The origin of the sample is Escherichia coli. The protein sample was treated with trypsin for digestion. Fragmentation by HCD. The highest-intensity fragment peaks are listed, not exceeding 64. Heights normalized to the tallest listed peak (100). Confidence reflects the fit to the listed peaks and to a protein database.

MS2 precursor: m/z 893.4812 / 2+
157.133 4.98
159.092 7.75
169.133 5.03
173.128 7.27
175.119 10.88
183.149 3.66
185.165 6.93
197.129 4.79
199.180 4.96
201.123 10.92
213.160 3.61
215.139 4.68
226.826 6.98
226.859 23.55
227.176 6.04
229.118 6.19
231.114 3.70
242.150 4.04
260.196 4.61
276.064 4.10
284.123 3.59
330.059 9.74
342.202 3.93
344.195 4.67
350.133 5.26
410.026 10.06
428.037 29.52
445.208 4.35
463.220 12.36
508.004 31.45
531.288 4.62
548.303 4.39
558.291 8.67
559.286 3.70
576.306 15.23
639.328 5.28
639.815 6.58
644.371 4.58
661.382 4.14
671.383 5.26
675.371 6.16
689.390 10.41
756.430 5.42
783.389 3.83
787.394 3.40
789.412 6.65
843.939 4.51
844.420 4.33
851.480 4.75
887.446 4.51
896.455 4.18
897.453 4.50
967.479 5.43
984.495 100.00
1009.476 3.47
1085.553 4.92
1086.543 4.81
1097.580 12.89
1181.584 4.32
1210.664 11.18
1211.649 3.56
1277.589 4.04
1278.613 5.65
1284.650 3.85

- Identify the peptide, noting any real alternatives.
  LSFDILIPPDQIMGAR
Probability: 99%

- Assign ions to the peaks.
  {"a2": 173.128, "y1": 175.119, "internal IL-CO": 199.180, "b2": 201.123, "internal IL": 227.176, "internal DI": 229.118, "internal QI": 242.150, "internal DIL": 342.202, "internal SFD": 350.133, "b4-H2O": 445.208, "b4": 463.220, "b5-H2O": 558.291, "b5": 576.306, "b6-H2O": 671.383, "b6": 689.390, "y8": 887.446, "y9-NH3": 967.479, "y9": 984.495, "y10": 1097.580, "y11": 1210.664}

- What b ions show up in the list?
  b2, b4, b5 and b6.